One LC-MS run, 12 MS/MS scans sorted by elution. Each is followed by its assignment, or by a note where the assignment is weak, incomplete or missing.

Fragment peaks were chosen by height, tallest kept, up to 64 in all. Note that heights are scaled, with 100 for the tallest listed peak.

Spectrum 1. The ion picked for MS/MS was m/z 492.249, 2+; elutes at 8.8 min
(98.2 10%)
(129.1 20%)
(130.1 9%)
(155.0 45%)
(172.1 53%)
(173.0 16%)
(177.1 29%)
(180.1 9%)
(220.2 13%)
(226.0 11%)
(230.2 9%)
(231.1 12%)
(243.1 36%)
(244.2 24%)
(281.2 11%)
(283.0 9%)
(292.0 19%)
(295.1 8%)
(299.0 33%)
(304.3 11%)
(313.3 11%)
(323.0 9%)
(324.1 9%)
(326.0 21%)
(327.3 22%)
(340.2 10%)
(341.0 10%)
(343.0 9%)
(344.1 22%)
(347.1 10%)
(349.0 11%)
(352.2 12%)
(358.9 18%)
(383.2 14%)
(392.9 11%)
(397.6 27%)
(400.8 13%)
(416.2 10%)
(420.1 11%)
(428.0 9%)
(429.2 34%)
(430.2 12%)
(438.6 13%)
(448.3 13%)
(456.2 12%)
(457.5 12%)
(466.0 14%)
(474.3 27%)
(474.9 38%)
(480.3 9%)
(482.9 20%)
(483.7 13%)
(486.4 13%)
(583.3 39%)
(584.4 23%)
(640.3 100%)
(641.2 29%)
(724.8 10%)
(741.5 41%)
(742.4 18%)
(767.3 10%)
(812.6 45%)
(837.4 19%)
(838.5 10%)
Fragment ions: 429.2 y4; 486.4 y5; 583.3 y6; 640.3 y7; 741.5 y8; 812.6 y9; 172.1 b2; 243.1 b3; 344.1 b4; 837.4 b10; 129.1 y1-H2O; 155.0 b2-NH3; 226.0 b3-NH3; 383.2 b5-H2O; 480.3 b6-H2O; 430.2 y4 isotope; 641.2 y7 isotope; 742.4 y8 isotope; 838.5 b10 isotope
Possible identities: {"GNATGPGGQPK": "99%"}
Explained intensity: 47% | Measured neutral mass: 982.483 Da

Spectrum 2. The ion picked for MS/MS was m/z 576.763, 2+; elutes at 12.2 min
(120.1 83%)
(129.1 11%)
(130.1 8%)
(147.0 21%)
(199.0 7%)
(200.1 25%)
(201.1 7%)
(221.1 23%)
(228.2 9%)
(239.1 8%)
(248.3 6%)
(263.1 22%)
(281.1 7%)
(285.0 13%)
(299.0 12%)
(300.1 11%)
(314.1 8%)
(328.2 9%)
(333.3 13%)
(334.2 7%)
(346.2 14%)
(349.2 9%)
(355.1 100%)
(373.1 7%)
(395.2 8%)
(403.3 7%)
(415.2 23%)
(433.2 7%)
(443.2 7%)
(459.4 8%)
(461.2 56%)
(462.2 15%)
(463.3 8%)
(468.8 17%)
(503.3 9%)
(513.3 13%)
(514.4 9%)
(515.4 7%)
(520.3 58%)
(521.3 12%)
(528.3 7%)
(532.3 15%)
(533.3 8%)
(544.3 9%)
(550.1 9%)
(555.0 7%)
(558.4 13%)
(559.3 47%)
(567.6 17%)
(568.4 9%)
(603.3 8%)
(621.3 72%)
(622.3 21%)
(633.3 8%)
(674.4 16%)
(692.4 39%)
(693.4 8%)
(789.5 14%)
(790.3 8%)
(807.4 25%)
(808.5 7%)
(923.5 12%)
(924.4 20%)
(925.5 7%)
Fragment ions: 147.0 y1; 248.3 y2; 349.2 y3; 520.3 y5; 621.3 y6; 692.4 y7; 807.4 y8; 199.0 b2; 346.2 b3; 461.2 b4; 532.3 b5; 633.3 b6; 129.1 y1-H2O; 503.3 y5-NH3; 603.3 y6-H2O; 674.4 y7-H2O; 328.2 b3-H2O; 443.2 b4-H2O; 433.2 a4; 120.1 immonium F; 462.2 b4 isotope; 622.3 y6 isotope; 693.4 y7 isotope; 808.5 y8 isotope
Possible identities: {"E[-18.0106]SFDATGNTTK": "80%", "ES[-18.0106]FDATGNTTK": "5%"}
The peaks do not settle the modification site.
Measured neutral mass: 1151.511 Da

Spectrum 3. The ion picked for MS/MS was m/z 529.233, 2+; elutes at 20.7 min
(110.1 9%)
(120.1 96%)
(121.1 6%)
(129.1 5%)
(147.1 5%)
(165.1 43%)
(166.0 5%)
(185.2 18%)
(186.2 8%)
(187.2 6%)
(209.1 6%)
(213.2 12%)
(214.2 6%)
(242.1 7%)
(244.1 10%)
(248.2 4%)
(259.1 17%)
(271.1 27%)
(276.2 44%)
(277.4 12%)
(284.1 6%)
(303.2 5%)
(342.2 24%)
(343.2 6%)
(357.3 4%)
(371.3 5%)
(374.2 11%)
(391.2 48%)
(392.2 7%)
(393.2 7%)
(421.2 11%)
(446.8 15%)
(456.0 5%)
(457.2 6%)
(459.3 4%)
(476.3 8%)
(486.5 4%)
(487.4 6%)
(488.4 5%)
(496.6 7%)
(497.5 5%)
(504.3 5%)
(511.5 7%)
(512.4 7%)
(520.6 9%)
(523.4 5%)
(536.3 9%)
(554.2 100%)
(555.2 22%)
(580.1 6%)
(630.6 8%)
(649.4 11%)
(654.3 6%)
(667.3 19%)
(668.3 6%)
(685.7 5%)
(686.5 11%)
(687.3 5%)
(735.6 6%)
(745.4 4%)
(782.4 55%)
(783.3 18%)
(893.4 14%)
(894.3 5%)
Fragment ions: 271.1 y2; 342.2 y3; 457.2 y4; 554.2 y5; 667.3 y6; 782.4 y7; 276.2 b2; 391.2 b3; 504.3 b4; 536.3 y5-H2O; 649.4 y6-H2O; 893.4 y8-NH3; 446.8 y8-H2O^2; 259.1 b2-NH3; 374.2 b3-NH3; 248.2 a2; 476.3 a4; 110.1 immonium H; 392.2 b3 isotope; 555.2 y5 isotope; 668.3 y6 isotope; 783.3 y7 isotope; 894.3 y8-NH3 isotope
Possible identities: {"FQDIPDAHD": "99%"}
Explained intensity: 55% | Measured neutral mass: 1056.451 Da

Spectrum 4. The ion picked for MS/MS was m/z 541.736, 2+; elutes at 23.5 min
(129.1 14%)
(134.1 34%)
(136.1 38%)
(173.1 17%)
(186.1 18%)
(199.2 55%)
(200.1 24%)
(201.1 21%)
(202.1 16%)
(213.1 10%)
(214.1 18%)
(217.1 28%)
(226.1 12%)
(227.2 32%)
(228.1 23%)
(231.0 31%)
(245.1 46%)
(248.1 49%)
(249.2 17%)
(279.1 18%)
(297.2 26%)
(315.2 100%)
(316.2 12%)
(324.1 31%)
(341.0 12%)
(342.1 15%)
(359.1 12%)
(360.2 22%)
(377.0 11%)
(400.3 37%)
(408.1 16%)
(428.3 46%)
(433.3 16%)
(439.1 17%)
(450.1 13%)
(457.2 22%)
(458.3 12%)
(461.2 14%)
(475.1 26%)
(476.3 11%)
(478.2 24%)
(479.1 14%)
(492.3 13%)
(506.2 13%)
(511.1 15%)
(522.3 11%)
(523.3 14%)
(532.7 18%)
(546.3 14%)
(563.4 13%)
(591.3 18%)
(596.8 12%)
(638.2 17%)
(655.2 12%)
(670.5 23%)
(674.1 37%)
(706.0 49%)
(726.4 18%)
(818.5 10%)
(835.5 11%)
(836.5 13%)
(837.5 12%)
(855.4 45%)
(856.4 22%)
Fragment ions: 134.1 y1; 248.1 y2; 655.2 y5; 315.2 b3; 428.3 b4; 591.3 b5; 835.5 b7; 231.0 y2-NH3; 359.1 y3-H2O; 475.1 y4-NH3; 638.2 y5-NH3; 297.2 b3-H2O; 173.1 a2; 532.7 parent-H2O^2; 136.1 immonium Y; 476.3 y4-NH3 isotope
Possible identities: {"ISNLYDEND": "99%"}
Explained intensity: 32% | Measured neutral mass: 1081.457 Da

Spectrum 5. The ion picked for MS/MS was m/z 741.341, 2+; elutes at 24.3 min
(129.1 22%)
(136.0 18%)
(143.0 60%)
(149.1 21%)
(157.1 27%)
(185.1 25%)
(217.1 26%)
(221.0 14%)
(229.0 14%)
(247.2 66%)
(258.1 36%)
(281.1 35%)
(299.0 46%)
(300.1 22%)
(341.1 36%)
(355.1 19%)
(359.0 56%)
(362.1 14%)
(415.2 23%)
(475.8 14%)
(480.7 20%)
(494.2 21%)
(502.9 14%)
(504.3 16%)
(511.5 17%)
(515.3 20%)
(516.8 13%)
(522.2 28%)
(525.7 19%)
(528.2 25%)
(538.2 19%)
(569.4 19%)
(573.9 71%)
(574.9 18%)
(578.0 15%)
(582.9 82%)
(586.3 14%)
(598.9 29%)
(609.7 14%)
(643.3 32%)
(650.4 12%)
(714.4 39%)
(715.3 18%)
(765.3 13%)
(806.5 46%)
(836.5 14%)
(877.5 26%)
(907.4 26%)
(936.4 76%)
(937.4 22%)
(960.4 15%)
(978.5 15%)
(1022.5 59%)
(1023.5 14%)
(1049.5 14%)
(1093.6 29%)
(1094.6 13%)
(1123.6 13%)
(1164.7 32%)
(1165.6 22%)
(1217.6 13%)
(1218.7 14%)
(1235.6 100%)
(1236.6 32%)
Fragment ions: 247.2 y2; 960.4 y9; 480.7 y9^2; 1123.6 y10; 143.0 b2; 258.1 b3; 522.2 b5; 650.4 b6; 765.3 b7; 936.4 b9; 1049.5 b10; 1164.7 b11; 582.9 b11^2; 1235.6 b12; 415.2 y4-H2O; 643.3 y6-NH3; 341.1 b4-H2O; 504.3 b5-H2O; 1217.6 b12-H2O; 494.2 a5; 136.0 immonium Y; 937.4 b9 isotope; 1165.6 b11 isotope; 1236.6 b12 isotope
Possible identities: {"AADTYKDGNIDAID": "99%"}
Explained intensity: 45% | Measured neutral mass: 1480.667 Da

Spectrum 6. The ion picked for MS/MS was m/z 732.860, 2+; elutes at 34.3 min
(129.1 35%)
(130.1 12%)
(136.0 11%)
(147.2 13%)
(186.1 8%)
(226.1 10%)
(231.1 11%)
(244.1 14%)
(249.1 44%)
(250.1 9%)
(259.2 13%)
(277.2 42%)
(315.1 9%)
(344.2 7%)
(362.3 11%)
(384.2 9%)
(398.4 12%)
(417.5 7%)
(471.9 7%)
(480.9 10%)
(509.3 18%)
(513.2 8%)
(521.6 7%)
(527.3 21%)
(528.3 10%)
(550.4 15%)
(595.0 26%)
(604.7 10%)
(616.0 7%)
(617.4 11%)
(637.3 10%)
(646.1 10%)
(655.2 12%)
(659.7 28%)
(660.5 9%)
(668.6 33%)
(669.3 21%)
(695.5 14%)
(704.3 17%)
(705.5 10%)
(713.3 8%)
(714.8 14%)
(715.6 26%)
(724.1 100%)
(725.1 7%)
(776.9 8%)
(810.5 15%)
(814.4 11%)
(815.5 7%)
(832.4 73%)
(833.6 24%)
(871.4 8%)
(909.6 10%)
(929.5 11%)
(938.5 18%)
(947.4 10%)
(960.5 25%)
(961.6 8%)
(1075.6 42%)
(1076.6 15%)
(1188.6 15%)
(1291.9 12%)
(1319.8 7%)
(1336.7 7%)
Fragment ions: 147.2 y1; 713.3 y6; 810.5 y7; 1075.6 y9; 1188.6 y10; 595.0 y10^2; 668.6 y11^2; 277.2 b2; 527.3 b4; 655.2 b5; 129.1 y1-H2O; 344.2 y3-H2O; 259.2 b2-H2O; 637.3 b5-H2O; 249.1 a2; 362.3 y3 or a3; 509.3 y4 or b4-H2O; 938.5 y8 or b8-H2O; 724.1 parent-H2O^2; 1076.6 y9 isotope
Possible identities: {"EFIDKPGFFSQK and a sodium ion in place of a proton (+21.982 Da), position not fixed by the fragments": "90%"}
Measured neutral mass: 1463.705 Da

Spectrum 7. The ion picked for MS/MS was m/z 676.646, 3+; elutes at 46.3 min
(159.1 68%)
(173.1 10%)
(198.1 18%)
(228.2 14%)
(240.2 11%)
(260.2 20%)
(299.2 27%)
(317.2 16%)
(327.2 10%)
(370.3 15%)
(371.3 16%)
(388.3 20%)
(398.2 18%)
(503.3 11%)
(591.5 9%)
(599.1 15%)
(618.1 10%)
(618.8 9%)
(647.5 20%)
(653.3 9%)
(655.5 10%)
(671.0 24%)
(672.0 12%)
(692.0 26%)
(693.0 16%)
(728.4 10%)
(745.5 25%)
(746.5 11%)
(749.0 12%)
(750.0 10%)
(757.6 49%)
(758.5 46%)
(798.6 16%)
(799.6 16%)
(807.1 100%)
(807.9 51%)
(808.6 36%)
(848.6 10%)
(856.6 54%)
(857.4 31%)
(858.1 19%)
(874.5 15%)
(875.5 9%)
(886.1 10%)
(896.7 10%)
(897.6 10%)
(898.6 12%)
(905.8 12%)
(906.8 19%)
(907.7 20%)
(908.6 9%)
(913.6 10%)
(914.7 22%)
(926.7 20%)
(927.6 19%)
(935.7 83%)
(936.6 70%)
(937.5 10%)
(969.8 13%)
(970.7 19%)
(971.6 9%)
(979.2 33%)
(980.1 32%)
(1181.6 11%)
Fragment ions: 260.2 y2; 388.3 y3; 653.3 y5; 327.2 y5^2; 599.1 y9^2; 692.0 y10^2; 757.6 y11^2; 807.1 y12^2; 856.6 y13^2; 935.7 y15^2; 979.2 y16^2; 317.2 b4; 370.3 y3-H2O; 371.3 y3-NH3; 198.1 b3-H2O; 299.2 b4-H2O; 398.2 b5-H2O; 671.0 parent-H2O^3
Possible identities: {"ASGTVVMWNWENQDQLK + a sodium ion in place of a proton (+21.982 Da) (site open)": "90%"}
Measured neutral mass: 2026.916 Da

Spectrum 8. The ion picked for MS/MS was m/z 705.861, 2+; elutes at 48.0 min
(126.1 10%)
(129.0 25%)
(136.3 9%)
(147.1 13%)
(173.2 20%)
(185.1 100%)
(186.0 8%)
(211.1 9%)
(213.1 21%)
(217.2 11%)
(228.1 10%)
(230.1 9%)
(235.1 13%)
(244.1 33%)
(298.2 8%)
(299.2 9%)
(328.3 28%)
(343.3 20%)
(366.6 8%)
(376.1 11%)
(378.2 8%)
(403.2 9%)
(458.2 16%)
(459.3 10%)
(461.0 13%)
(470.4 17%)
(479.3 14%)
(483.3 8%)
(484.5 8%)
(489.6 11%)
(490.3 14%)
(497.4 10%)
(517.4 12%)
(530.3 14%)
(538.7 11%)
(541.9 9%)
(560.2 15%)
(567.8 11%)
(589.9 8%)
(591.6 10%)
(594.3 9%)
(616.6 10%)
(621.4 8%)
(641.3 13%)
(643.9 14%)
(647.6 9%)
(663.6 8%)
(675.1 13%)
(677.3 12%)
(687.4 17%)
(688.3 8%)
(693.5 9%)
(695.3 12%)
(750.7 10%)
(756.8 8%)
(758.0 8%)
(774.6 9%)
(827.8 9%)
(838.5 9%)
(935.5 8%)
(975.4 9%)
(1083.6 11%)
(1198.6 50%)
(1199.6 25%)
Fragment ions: 147.1 y1; 244.1 y2; 343.3 y3; 458.2 y4; 621.4 y5; 1083.6 y9; 1198.6 y10; 213.1 b2; 328.3 b3; 677.3 b6; 935.5 b8-H2O; 185.1 a2; 1199.6 y10 isotope
Possible identities: {"VIDFN[+0.9840]SLYDVPK": "85%"}
Explained intensity: 39% | Measured neutral mass: 1409.707 Da

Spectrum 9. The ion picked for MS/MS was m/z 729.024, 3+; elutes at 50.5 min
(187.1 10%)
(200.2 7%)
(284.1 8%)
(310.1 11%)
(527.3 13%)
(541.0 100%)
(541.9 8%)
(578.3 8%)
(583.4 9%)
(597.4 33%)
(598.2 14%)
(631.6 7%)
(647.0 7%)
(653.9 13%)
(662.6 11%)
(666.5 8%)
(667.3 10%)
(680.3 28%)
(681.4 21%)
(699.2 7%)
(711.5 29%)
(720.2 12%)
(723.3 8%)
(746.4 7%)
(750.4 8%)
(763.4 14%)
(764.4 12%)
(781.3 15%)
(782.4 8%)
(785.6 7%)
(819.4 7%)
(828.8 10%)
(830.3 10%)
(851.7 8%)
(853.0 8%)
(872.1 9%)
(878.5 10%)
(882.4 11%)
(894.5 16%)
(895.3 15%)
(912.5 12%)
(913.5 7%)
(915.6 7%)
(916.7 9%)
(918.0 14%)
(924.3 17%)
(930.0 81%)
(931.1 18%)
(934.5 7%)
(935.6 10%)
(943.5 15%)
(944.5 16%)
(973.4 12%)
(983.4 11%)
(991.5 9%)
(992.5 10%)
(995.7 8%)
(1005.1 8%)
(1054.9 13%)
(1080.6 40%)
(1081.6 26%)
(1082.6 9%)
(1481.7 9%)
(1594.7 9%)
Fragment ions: 666.5 y6; 912.5 y8; 983.4 y9; 1080.6 y10; 541.0 y10^2; 597.4 y11^2; 653.9 y12^2; 187.1 b2; 680.3 b7; 781.3 b8; 878.5 b9; 991.5 b10; 934.5 b18^2; 200.2 y2-H2O; 894.5 y8-H2O; 763.4 b8-H2O; 782.4 b8 isotope; 913.5 y8 isotope; 1081.6 y10 isotope
Possible identities: {"ADGSEYGTPLLPADMYSVVAK with an M+1 precursor": "90%"}
Explained intensity: 40% | Measured neutral mass: 2184.050 Da (M+1 peak)

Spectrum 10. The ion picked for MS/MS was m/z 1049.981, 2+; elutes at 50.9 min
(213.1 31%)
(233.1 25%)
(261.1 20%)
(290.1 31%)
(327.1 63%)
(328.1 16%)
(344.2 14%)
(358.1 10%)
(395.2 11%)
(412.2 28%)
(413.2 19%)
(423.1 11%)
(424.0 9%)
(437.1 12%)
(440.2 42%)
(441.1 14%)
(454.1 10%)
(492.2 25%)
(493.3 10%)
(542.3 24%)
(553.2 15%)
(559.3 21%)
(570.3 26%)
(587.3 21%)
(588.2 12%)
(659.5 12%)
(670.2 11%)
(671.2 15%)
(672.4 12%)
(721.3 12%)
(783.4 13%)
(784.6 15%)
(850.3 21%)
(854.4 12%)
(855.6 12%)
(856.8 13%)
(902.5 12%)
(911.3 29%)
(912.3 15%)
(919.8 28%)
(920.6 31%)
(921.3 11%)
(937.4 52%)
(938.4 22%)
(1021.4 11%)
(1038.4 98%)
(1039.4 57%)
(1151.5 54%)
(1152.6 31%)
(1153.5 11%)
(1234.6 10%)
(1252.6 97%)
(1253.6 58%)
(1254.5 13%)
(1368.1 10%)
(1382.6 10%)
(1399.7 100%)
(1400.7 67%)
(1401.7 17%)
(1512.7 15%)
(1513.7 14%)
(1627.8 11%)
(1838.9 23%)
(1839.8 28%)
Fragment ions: 290.1 y2; 492.2 y4; 721.3 y6; 850.3 y7; 937.4 y8; 1038.4 y9; 1151.5 y10; 1252.6 y11; 1399.7 y12; 1512.7 y13; 1838.9 y16; 261.1 b2; 358.1 b3; 587.3 b5; 1021.4 y9-NH3; 1234.6 y11-H2O; 1382.6 y12-NH3; 570.3 b5-NH3; 233.1 a2; 559.3 a5; 493.3 y4 isotope; 938.4 y8 isotope; 1039.4 y9 isotope; 1152.6 y10 isotope; 1253.6 y11 isotope; 1400.7 y12 isotope; 1513.7 y13 isotope; 1839.8 y16 isotope
Possible identities: {"FLPDNLFTLTSENDSDRD": "99%"}
Explained intensity: 60% | Measured neutral mass: 2097.947 Da

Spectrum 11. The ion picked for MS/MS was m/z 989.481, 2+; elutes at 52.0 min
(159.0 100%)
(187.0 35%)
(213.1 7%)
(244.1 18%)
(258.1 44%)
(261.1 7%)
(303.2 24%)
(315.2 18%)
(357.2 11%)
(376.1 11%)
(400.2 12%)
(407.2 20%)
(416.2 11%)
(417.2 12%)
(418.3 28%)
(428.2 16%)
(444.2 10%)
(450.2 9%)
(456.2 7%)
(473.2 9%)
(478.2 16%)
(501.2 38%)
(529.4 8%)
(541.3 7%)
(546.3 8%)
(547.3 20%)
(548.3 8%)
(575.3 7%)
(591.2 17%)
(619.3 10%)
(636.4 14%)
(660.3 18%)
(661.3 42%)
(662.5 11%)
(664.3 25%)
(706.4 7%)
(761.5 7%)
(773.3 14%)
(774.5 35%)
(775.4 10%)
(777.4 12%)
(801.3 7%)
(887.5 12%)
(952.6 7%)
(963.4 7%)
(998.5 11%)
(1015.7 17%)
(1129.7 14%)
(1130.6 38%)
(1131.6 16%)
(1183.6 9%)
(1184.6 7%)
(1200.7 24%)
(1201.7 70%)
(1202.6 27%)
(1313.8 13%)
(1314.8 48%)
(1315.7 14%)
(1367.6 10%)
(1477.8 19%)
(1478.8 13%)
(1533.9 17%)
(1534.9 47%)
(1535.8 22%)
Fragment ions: 303.2 y3; 418.3 y4; 547.3 y5; 661.3 y6; 774.5 y7; 887.5 y8; 1015.7 y9; 1130.6 y10; 1201.7 y11; 1314.8 y12; 1477.8 y13; 1534.9 y14; 187.0 b2; 258.1 b3; 444.2 b4; 501.2 b5; 664.3 b6; 777.4 b7; 963.4 b9; 400.2 y4-H2O; 529.4 y5-H2O; 998.5 y9-NH3; 1183.6 y11-H2O; 416.2 a4; 473.2 a5; 636.4 a6; 548.3 y5 isotope; 662.5 y6 isotope; 775.4 y7 isotope; 1131.6 y10 isotope; 1202.6 y11 isotope; 1315.7 y12 isotope; 1478.8 y13 isotope; 1535.8 y14 isotope
Possible identities: {"DAAWGYIADQILNEN[+0.9840]GVK": "98%"}
Explained intensity: 63% | Measured neutral mass: 1976.947 Da

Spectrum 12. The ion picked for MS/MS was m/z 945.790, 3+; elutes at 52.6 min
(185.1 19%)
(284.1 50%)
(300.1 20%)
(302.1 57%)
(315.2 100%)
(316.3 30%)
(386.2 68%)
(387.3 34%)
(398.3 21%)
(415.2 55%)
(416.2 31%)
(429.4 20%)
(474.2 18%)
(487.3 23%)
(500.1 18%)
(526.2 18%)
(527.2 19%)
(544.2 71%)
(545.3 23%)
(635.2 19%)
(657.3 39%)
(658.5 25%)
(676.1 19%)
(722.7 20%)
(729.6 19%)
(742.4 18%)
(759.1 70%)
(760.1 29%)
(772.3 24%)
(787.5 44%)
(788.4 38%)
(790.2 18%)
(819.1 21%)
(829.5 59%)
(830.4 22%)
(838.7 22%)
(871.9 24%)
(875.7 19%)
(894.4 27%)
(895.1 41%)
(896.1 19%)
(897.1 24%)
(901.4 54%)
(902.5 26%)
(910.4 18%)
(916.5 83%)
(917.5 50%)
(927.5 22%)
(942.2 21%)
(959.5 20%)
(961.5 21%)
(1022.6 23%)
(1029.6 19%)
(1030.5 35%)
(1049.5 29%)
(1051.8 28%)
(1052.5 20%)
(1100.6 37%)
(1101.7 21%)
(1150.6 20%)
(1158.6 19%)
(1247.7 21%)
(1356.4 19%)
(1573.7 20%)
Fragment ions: 315.2 y3; 386.2 y4; 742.4 y8; 829.5 y9; 916.5 y10; 1029.6 y11; 1100.6 y12; 1247.7 y13; 759.1 y16^2; 1573.7 y17; 787.5 y17^2; 894.4 y19^2; 302.1 b3; 415.2 b4; 544.2 b5; 657.3 b6; 772.3 b7; 901.4 b8; 284.1 b3-H2O; 526.2 b5-H2O; 1030.5 b9-H2O; 545.3 b5 isotope; 830.4 y9 isotope; 902.5 b8 isotope; 917.5 y10 isotope; 1101.7 y12 isotope
Possible identities: {"[+27.9949]-ESGLELDEFLTGPTAM[+15.9949]AISSADAVAPAK": "90%"}
Explained intensity: 56% | Measured neutral mass: 2834.348 Da

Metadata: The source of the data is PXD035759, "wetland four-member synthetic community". A four-species synthetic wetland community (cellulolytic fermenter, sulfate reducer, hydrogenotrophic and acetoclastic methanogens) was grown on cellulose for 7 days, with or without daily sulfate addition, to study cross-feeding and the response to sulfate intrusion. Cell pellets lysed in SDS/DTT buffer at 60 °C, TCA/acetone precipitation, filter-aided sample preparation with Trypsin/LysC digestion; 2D-LC-MS/MS, label-free, on an Orbitrap instrument. Sample details: organism: Ruminiclostridium cellulolyticum + Desulfovibrio vulgaris + Methanospirillum hungatei + Methanosaeta concilii; strain: H10 + Hildenborough + JF-1 + GP6; material: cells (quad-culture cell pellet); medium: modified VM medium with 10 g/L cellulose. Digestion of the proteins employed trypsin. MS/MS on LTQ Orbitrap Elite, fragmentation by HCD. Fragment masses are of low resolution, good to about 0.5 m/z.